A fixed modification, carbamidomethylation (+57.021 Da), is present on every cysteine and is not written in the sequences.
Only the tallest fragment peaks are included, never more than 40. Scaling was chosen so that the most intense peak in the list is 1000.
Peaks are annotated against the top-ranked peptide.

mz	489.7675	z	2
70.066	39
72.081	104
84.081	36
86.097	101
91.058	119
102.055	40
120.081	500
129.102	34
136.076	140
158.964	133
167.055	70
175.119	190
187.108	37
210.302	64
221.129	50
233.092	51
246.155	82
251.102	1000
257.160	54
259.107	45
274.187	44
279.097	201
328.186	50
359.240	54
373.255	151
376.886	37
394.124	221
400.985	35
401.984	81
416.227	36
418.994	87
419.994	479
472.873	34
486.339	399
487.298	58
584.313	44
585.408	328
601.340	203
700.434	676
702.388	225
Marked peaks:
251.102 a2+
700.434 y6+
486.339 y4+
585.408 y5+
394.124 b3+
279.097 b2+
175.119 y1+
373.255 y3+
136.076 imm(Y)
72.081 imm(V)
86.097 imm(L/I)
257.160 y2-NH3+
328.186 int DVI
274.187 y2+
Shortlist:
#1 DYDVIVVR: 99%
Formula: C44H71N11O14
Theoretical neutral mass: 977.5182 Da
Mass error: +2.3 ppm
Bond coverage: 6 of 7
Protein: 2-hydroxyacid dehydrogenase (NVIE_016370, A0A060HH33)
Organism: Nitrososphaera viennensis
Precursor neutral mass: 977.520 Da

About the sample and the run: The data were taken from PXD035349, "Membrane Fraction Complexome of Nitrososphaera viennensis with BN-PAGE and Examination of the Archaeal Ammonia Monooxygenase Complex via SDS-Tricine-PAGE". The sample was taken from Nitrososphaera viennensis EN76. Recorded for this sample: strain: EN76; material: membrane fraction; medium: freshwater medium with ammonium chloride and pyruvate; setting: continuous bioreactor culture; extract: n-dodecyl-beta-D-maltoside solubilised membrane proteins, gel bands. Proteins were proteolysed with trypsin. Spectra from Q Exactive HF. Fragment m/z values are singly charged equivalents where a charge could be assigned, and as recorded otherwise.